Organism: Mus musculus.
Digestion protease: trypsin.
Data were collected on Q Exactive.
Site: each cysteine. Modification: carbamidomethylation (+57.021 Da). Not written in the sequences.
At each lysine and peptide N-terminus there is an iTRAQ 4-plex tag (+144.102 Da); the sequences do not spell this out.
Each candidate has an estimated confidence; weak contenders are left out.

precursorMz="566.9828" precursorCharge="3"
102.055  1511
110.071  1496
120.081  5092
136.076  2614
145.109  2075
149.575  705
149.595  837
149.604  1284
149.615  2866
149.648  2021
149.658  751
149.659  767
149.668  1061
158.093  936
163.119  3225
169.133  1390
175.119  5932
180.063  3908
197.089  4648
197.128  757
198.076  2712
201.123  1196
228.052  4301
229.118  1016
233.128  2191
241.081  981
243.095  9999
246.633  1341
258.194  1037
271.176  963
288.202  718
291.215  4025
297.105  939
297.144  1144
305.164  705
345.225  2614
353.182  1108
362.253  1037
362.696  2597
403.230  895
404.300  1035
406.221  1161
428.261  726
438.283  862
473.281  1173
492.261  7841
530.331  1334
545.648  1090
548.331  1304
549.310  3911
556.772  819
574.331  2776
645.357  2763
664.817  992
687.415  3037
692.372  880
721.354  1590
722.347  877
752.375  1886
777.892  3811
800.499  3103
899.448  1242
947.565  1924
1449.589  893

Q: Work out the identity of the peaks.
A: 175.119 is y(1) +R, 473.281 is y(4) +QAV, 574.331 is y(5) +T, 687.415 is y(6) +L, 800.499 is y(7) +L, 947.565 is y(8) +F, 403.230 is y(10)(3+) +PY, 345.225 is b(2) +SL, 492.261 is b(3) +M(ox), 752.375 is b(5) +PY, 899.448 is b(6) +F, 158.093 is y(1)-NH3, 428.261 is b(3)-CH4SO, 545.648 is precursor-CH4SO(3+), 120.081 is imm F, 136.076 is imm Y, 145.109 is cleaved tag

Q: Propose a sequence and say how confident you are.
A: SLM(ox)PYFLLTQAVR
Confidence: 99%